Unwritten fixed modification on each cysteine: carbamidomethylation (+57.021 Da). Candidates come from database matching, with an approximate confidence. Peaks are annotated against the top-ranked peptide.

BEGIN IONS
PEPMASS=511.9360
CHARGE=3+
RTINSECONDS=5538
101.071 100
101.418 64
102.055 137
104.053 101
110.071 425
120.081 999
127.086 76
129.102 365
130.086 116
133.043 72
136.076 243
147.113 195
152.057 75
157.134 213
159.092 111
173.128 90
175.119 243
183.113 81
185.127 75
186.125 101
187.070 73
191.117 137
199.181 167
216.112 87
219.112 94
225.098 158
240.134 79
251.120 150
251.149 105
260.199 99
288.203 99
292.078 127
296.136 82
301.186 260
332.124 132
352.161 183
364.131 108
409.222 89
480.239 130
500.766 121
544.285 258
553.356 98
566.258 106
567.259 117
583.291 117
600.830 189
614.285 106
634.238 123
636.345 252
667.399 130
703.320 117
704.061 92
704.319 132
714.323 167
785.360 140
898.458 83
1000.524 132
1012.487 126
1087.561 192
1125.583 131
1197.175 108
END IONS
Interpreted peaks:
mz,ion
147.113,y1
260.199,y2
583.291,y4
714.323,y5
785.360,y6
898.458,y7
1012.487,y8
1125.583,y9
185.127,b2
409.222,b4
636.345,b6
129.102,y1-H2O
130.086,y1-NH3
566.258,y4-NH3
157.134,a2
296.136,int. ASH
104.053,immonium M
110.071,immonium H
133.043,immonium C(cam)
136.076,immonium Y
Best candidate: LASHLNLAMCYLK (confidence 99%)
Mods: only the fixed ones; Calculated monoisotopic mass: 1532.7843 Da; Matched intensity: 34%; Measured neutral mass: 1532.786 Da; Order not shown by the fragments: L1-A2, S3-H4, C10-Y11

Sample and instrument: Source species: Sus scrofa domesticus. The digesting enzyme was trypsin. Acquisition details: instrument Q Exactive HF, fragmentation HCD.